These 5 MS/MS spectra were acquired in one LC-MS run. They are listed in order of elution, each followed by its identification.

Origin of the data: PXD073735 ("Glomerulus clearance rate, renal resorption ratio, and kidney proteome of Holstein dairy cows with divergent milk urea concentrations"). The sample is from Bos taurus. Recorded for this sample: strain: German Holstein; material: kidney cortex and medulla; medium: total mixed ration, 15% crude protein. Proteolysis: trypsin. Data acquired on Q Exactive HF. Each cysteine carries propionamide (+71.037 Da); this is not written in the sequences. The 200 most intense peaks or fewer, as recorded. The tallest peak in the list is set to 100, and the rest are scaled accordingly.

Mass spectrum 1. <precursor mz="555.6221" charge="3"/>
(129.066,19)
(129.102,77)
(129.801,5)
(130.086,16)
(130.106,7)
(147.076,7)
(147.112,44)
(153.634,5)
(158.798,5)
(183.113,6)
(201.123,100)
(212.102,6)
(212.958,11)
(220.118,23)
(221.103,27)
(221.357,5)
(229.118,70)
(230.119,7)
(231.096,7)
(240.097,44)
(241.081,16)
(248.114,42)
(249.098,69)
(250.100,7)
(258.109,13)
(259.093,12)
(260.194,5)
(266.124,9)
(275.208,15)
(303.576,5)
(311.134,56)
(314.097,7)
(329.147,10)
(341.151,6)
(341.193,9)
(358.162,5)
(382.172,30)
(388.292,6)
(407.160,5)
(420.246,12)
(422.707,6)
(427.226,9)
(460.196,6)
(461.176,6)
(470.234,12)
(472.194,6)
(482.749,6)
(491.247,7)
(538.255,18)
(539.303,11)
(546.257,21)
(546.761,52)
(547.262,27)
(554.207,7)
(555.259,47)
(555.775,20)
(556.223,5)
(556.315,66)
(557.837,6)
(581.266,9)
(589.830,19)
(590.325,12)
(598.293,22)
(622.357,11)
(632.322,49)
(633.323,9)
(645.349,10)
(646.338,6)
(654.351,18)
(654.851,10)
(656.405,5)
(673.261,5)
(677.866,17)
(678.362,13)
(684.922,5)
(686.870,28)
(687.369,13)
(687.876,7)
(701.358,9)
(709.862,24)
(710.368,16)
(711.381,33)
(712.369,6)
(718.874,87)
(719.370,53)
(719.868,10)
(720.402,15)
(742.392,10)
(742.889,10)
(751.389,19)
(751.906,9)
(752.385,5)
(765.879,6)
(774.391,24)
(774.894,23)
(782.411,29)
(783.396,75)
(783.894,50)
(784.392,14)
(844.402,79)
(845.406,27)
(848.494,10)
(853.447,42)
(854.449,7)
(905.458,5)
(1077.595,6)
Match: VEEETTQKNM(ox)ALKK (0.99)
Peaks accounted for: 147.112: y1 | 275.208: y2 | 388.292: y3 | 720.402: y6 | 848.494: y7 | 1077.595: y9 | 539.303: y9 2+ | 589.830: y10 2+ | 654.351: y11 2+ | 718.874: y12 2+ | 783.396: y13 2+ | 229.118: b2 | 358.162: b3 | 129.102: y1-H2O | 130.086: y1-NH3 | 656.405: y6-CH4SO | 622.357: y11-CH4SO 2+ | 645.349: y11-H2O 2+ | 686.870: y12-CH4SO 2+ | 709.862: y12-H2O 2+ | 751.389: y13-CH4SO 2+ | 774.391: y13-H2O 2+ | 201.123: a2 | 130.106: y1-H2O iso1 | 654.851: y11 2+ iso1 | 687.369: y12-CH4SO 2+ iso1 | 687.876: y12-CH4SO 2+ iso2 | 710.368: y12-H2O 2+ iso1 | 719.370: y12 2+ iso1 | 719.868: y12 2+ iso2 | 774.894: y13-H2O 2+ iso1 | 783.894: y13 2+ iso1 | 784.392: y13 2+ iso2
Probably co-isolated: EQAALQEGHK, 2+, precursor 555.78. Ions: 258.109: b2 | 329.147: b3 | 341.193: y3 | 470.234: y4 | 598.293: y5 | 711.381: y6 | 782.411: y7 | 853.447: y8

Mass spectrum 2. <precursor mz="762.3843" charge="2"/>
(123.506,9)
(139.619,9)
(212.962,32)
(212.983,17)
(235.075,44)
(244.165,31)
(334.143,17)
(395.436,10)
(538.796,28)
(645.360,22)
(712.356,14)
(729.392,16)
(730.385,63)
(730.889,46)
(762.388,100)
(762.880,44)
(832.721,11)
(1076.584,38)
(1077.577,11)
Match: SM(ox)VNPHIQKDNPK (0.90)
Peaks accounted for: 244.165: y2 | 729.392: y6 | 1076.584: y9 | 538.796: y9 2+ | 645.360: y11 2+ | 235.075: b2 | 334.143: b3 | 712.356: y6-NH3 | 730.385: precursor-CH4SO 2+ | 762.388: precursor 2+ | 730.889: precursor-CH4SO 2+ iso1

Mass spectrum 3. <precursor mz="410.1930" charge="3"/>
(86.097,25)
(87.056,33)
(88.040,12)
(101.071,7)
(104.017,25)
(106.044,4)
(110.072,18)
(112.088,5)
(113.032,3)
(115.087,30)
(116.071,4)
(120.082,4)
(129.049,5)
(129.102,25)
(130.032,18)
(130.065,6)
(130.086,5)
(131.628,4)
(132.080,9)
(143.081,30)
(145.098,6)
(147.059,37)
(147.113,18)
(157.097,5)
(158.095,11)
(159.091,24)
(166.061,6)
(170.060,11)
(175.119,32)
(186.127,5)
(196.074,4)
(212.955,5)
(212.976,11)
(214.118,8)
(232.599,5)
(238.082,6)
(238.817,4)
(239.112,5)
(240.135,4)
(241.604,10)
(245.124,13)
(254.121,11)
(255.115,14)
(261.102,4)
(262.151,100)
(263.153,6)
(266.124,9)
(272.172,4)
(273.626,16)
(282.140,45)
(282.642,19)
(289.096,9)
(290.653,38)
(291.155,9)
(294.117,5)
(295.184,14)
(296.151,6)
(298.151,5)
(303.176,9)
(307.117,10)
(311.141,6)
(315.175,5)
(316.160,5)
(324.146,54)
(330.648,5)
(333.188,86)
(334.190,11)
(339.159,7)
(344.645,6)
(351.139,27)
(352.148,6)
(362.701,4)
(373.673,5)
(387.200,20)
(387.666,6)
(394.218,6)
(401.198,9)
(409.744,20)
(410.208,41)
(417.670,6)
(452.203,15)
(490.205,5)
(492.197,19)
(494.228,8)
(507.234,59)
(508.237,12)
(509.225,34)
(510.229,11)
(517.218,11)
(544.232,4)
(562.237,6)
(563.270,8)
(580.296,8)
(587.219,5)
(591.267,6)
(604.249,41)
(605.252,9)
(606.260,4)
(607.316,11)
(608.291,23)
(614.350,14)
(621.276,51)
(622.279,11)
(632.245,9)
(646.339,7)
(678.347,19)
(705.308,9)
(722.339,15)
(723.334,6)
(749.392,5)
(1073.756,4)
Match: WHQGVNCASR (0.99)
Peaks accounted for: 175.119: y1 | 262.151: y2 | 333.188: y3 | 507.234: y4 | 254.121: y4 2+ | 621.276: y5 | 311.141: y5 2+ | 324.146: b2 | 452.203: b3 | 509.225: b4 | 255.115: b4 2+ | 608.291: b5 | 722.339: b6 | 158.095: y1-NH3 | 245.124: y2-NH3 | 315.175: y3-H2O | 316.160: y3-NH3 | 490.205: y4-NH3 | 604.249: y5-NH3 | 492.197: b4-NH3 | 591.267: b5-NH3 | 705.308: b6-NH3 | 296.151: a2 | 580.296: a5 | 129.102: int. GV-CO | 157.097: int. GV | 214.118: int. VN | 261.102: int. NC-CO | 266.124: int. HQ | 289.096: int. NC | 87.056: Imm-N | 101.071: Imm-Q | 110.072: Imm-H | 112.088: Imm-R-NH3 | 159.091: Imm-W | 263.153: y2 iso1 | 334.190: y3 iso1 | 508.237: y4 iso1 | 510.229: b4 iso1 | 605.252: y5-NH3 iso1 | 606.260: y5-NH3 iso2 | 622.279: y5 iso1

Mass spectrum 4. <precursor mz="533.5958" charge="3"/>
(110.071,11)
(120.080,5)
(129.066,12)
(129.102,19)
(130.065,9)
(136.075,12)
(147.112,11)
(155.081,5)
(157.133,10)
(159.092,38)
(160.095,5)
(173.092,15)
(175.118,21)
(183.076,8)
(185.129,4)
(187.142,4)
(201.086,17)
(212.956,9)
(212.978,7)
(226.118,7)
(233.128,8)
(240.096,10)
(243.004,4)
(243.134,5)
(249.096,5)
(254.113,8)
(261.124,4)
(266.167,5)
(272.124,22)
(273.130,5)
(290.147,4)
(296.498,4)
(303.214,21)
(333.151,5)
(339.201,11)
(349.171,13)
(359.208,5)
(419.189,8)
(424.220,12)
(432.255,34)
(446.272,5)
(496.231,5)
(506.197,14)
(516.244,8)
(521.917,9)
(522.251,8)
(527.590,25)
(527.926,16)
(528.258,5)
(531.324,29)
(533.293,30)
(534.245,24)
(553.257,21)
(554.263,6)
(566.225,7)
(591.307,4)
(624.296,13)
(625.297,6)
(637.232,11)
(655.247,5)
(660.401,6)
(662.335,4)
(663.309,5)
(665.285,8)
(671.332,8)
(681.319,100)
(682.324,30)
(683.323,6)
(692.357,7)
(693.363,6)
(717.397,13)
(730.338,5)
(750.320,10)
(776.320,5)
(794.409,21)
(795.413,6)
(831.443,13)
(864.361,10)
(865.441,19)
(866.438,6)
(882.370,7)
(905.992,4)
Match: EQEHMINWVEKR (0.99)
Peaks accounted for: 175.118: y1 | 303.214: y2 | 432.255: y3 | 531.324: y4 | 266.167: y4 2+ | 717.397: y5 | 359.208: y5 2+ | 831.443: y6 | 671.332: y10 2+ | 655.247: b5 | 882.370: b7 | 662.335: y10-H2O 2+ | 240.096: b2-H2O | 506.197: b4-H2O | 637.232: b5-H2O | 750.320: b6-H2O | 864.361: b7-H2O | 527.590: precursor-H2O 3+ | 496.231: int. HMIN | 110.071: Imm-H | 159.092: Imm-W | 160.095: Imm-W iso1 | 527.926: precursor-H2O 3+ iso1 | 528.258: precursor-H2O 3+ iso2
Probably co-isolated: EAALGAGFSDK, 2+, precursor 533.26. Ions: 147.112: y1 | 201.086: b2 | 272.124: b3 | 349.171: y3 | 553.257: y5 | 624.296: y6 | 681.319: y7 | 865.441: y9

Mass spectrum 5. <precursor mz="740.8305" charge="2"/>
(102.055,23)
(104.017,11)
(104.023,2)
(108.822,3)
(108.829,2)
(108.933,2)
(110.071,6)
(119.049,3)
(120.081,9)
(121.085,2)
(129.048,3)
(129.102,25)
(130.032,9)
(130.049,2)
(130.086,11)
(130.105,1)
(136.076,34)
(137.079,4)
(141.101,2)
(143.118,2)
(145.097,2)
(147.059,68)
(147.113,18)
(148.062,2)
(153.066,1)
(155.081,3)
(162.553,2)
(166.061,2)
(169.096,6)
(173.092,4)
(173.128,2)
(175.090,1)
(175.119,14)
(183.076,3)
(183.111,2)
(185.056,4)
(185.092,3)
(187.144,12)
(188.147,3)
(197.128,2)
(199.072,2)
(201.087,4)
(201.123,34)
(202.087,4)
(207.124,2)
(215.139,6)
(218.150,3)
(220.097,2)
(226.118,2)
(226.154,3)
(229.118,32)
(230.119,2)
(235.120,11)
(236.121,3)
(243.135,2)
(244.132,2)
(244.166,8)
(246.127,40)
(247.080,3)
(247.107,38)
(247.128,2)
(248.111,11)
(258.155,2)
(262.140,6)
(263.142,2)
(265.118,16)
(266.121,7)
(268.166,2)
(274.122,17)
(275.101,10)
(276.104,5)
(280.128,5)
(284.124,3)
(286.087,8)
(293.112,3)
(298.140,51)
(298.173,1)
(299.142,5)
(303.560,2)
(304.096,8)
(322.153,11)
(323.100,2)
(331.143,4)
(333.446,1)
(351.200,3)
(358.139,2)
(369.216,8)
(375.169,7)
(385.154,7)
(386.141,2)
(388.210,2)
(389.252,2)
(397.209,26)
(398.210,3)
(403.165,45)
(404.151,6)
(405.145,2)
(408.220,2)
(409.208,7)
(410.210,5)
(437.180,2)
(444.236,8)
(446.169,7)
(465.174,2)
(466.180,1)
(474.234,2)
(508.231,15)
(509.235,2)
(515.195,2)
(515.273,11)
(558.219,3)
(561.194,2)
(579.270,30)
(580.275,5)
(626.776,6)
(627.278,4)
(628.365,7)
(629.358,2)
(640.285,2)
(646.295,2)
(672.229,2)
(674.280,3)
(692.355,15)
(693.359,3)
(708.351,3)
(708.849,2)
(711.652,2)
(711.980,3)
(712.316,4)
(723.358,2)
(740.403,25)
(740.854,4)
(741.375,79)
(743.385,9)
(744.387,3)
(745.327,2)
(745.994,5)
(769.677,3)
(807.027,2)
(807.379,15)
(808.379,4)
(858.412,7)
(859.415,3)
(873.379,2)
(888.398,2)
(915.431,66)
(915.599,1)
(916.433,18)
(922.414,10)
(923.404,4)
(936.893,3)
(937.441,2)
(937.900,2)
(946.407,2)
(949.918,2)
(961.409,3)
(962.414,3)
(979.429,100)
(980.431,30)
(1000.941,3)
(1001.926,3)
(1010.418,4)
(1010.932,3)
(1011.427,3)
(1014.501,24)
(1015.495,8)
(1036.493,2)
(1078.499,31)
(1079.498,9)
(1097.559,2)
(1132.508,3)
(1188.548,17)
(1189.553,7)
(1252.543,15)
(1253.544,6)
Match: VECVGDDIAWM(ox)R (0.99)
Peaks accounted for: 175.119: y1 | 322.153: y2 | 508.231: y3 | 579.270: y4 | 692.355: y5 | 807.379: y6 | 922.414: y7 | 979.429: y8 | 1078.499: y9 | 1252.543: y10 | 626.776: y10 2+ | 229.118: b2 | 403.165: b3 | 674.280: b6 | 258.155: y2-CH4SO | 444.236: y3-CH4SO | 515.273: y4-CH4SO | 743.385: y6-CH4SO | 858.412: y7-CH4SO | 915.431: y8-CH4SO | 1014.501: y9-CH4SO | 1188.548: y10-CH4SO | 385.154: b3-H2O | 201.123: a2 | 375.169: a3 | 331.143: int. CVG | 446.169: int. CVGD | 102.055: Imm-E | 230.119: b2 iso1 | 509.235: y3 iso1 | 580.275: y4 iso1 | 627.278: y10 2+ iso1 | 693.359: y5 iso1 | 744.387: y6-CH4SO iso1 | 808.379: y6 iso1 | 859.415: y7-CH4SO iso1 | 916.433: y8-CH4SO iso1 | 980.431: y8 iso1 | 1079.498: y9 iso1 | 1189.553: y10-CH4SO iso1 | 1253.544: y10 iso1